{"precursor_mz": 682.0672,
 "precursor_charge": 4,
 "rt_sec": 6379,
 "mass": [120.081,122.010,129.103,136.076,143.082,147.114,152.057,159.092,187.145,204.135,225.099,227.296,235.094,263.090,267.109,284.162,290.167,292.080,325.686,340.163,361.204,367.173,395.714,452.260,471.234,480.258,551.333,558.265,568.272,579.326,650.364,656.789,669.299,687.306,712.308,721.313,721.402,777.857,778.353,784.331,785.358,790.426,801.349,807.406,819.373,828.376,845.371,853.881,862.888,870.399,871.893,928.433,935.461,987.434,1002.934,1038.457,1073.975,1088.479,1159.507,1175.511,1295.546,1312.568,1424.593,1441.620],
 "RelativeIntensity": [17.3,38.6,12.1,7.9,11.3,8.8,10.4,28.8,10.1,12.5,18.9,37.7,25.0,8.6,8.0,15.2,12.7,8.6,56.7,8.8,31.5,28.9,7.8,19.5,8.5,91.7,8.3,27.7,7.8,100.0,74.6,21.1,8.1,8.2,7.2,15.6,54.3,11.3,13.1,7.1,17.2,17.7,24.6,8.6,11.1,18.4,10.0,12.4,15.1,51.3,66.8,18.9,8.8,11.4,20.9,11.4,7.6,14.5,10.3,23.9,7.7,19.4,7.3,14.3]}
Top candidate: HSAALVAAC(mmts)ISTIEHSTWNESNH(ox)GK
Probability: 75%
Neutral mass: 2724.240 Da
Fragment annotation: b6 at 579.326, b5 at 480.258, b7 at 650.364, y15^2 at 871.893, b7^2 at 325.686, b8 at 721.402, b9 at 870.399, b8^2 at 361.204, b4 at 367.173, imm. W at 159.092, y5 at 558.265, internal-C(mmts)I-28 at 235.094, y7 at 801.349, y10 at 1175.511, y11^2 at 656.789, y17^2 at 1002.934, a5 at 452.260, y11 at 1312.568, b2 at 225.099, y16^2 at 928.433, y14^2 at 828.376, y12^2 at 721.313, y15-18^2 at 862.888, y9 at 1088.479, y12 at 1441.620, y13^2 M+1 at 778.353, b6^2 at 290.167, y2 at 204.135, y1-18 at 129.103, y8 at 987.434, y18^2 at 1038.457, y13^2 at 777.857, internal-AA at 143.082, y14-18^2 at 819.373, y1 at 147.114, y3-17 at 340.163, internal-AAC(mmts) at 292.080, internal-C(mmts)I at 263.090, y4 at 471.234, a6 at 551.333, y6 at 687.306, y6-18 at 669.299, internal-EH at 267.109, y11-17 at 1295.546, y19^2 at 1073.975, y12-17 at 1424.593, y12-18^2 at 712.308, y7-17 at 784.331

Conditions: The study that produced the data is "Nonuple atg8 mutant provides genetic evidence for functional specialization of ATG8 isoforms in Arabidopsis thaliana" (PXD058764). Sample species: Arabidopsis thaliana. Conditions of this sample: strain: Col-0; material: seedlings, 7-day-old; extract: streptavidin pull-down of biotinylated proteins, on-bead trypsin digest. The proteins were cleaved with trypsin. The instrument was Orbitrap Exploris 480, and the fragmentation method was HCD.